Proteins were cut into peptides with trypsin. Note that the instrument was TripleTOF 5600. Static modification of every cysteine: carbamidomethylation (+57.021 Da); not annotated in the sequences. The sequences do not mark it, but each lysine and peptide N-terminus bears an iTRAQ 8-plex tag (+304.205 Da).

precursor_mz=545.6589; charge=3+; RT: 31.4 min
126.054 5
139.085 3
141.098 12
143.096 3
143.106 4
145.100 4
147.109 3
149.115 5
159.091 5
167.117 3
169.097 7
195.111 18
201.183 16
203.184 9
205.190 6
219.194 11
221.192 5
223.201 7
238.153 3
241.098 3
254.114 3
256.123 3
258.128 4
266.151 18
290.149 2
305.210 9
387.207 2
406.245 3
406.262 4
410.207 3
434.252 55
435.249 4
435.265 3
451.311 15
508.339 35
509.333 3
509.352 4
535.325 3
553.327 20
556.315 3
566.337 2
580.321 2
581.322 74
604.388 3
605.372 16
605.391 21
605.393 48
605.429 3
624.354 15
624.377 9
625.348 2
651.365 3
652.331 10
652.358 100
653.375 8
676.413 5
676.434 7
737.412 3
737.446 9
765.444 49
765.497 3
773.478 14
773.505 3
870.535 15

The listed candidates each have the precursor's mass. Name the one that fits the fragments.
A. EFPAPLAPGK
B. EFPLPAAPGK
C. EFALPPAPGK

C: EFALPPAPGK. Ion types: b and y; matched: 6 for A, 6 for B and 10 for C.

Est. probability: 0.99
Assigned peaks: int(PP-28) (167.117), int(PA) (169.097), int(PP) (195.111), int(PPA) (266.151), tag ion (305.210), a1 (406.262), b1 (434.252), y1 (451.311), y2 (508.339), a2 (553.327), b2 (581.322), y3 (605.393), b3 (652.358), y4 (676.434), a4 (737.446), b4 (765.444), y5 (773.478), y6 (870.535)